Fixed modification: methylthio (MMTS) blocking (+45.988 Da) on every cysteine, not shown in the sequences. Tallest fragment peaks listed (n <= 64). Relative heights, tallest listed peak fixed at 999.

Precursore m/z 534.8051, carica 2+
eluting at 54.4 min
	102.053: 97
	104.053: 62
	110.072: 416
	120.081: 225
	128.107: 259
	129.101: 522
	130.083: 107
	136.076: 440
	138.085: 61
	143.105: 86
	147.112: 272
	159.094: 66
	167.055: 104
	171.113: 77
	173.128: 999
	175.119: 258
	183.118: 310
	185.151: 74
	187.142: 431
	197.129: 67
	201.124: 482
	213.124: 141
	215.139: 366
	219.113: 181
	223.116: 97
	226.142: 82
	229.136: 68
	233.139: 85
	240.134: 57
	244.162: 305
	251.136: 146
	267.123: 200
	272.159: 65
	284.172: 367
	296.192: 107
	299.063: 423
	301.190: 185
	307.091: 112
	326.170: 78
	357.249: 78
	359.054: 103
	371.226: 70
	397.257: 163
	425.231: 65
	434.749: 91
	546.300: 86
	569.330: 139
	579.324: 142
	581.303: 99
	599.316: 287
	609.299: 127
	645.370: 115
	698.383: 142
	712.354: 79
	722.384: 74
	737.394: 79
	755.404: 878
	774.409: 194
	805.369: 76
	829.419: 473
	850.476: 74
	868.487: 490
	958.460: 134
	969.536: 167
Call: VTLGVSDLHK
ID confidence: very high
PTMs: none
Share of listed intensity explained: 52%
Cleavages seen: 8 of 9
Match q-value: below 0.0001
Organism: Gallus gallus
Measured neutral mass: 1067.596 Da
Order not fixed by the main ion series: S6-D7
Annotation:
110.072: immonium H
129.101: y1-H2O
147.112: y1
171.113: int LG
173.128: a2
187.142: int TL-CO
197.129: int TL-H2O
201.124: b2
215.139: int TL
272.159: int TLG
284.172: y2
296.192: b3-H2O
371.226: b4
397.257: y3
434.749: y8++
581.303: y5-H2O
599.316: y5
698.383: y6
737.394: y7-H2O
755.404: y7
850.476: y8-H2O
868.487: y8
969.536: y9

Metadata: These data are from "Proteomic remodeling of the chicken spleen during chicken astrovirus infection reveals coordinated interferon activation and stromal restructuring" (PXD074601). The sample was obtained from Gallus gallus. Experimental condition: strain: specific-pathogen-free White Leghorn; material: spleen; time: 4 days post-infection. The sample was digested using trypsin. For these measurements the instrument was Q Exactive.